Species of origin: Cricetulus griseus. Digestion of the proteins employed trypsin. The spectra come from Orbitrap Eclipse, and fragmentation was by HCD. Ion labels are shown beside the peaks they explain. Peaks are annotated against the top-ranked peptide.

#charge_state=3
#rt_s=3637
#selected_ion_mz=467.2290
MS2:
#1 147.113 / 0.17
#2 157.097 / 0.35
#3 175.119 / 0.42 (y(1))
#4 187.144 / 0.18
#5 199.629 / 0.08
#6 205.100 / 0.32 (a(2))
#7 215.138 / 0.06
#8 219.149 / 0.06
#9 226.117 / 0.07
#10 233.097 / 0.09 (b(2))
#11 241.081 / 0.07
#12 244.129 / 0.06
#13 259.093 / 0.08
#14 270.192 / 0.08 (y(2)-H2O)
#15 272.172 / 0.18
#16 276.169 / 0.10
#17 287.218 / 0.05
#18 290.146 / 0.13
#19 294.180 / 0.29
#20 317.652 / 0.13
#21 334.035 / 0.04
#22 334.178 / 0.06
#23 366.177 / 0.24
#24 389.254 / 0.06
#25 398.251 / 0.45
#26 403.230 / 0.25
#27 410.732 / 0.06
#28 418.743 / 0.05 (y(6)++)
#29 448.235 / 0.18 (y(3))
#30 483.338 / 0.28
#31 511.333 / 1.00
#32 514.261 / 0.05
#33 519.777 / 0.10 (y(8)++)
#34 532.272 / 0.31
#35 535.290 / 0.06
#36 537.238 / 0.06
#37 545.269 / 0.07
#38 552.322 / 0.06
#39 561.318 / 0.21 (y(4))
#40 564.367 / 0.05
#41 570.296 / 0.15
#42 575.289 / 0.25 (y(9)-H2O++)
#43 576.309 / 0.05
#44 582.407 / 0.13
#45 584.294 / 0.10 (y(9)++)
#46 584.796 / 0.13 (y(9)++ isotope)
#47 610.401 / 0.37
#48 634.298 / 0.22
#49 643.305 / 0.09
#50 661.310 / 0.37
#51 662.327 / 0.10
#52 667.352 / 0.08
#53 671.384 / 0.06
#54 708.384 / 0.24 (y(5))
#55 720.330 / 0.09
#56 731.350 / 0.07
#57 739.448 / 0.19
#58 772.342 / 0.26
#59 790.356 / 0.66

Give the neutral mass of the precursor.
First m/z − 1.00728, then × 3: 1398.665 Da.

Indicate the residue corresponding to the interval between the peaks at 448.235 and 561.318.
A gap of 113.083 fits leucine or isoleucine (L/I), residue mass 113.084.

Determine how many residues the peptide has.
Residues: 11.

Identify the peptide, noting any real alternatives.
{"TMESDKFIC[+57.0215]IR": 0.99}